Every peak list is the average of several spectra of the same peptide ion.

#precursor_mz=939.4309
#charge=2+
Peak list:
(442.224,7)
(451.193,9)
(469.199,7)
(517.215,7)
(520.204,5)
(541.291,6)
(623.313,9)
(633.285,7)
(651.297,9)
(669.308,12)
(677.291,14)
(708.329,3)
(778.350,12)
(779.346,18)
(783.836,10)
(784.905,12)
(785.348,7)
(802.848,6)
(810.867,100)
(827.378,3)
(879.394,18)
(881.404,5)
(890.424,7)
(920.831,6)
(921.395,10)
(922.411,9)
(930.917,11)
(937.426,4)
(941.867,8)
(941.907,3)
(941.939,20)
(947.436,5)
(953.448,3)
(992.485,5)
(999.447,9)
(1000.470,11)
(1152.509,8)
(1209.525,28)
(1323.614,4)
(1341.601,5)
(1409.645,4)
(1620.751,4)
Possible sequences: {"EQPNSLGC[Carbamidomethyl]LTTGETQDK": "very high, 99%"}
Modified residues: carbamidomethylation on C8
Molecular formula: C75H124N22O32S
Calculated mass: 1876.8473 Da
Residues the ladder does not order: E1-Q2, P3-N4, S5-L6, G12-K17
Ions assigned:
451.19 → b4-18
469.20 → b4
651.30 → b6-18
669.31 → b6
677.29 → y6
708.33 → b7-18
778.35 → y7
810.87 → y15^2
879.39 → y8
930.92 → precursor-17^2
992.49 → y9
999.45 → b9
1152.51 → y10
1209.53 → y11
1409.65 → y13
1620.75 → y15

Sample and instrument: Species: Zea mays. Fragmentation = CID.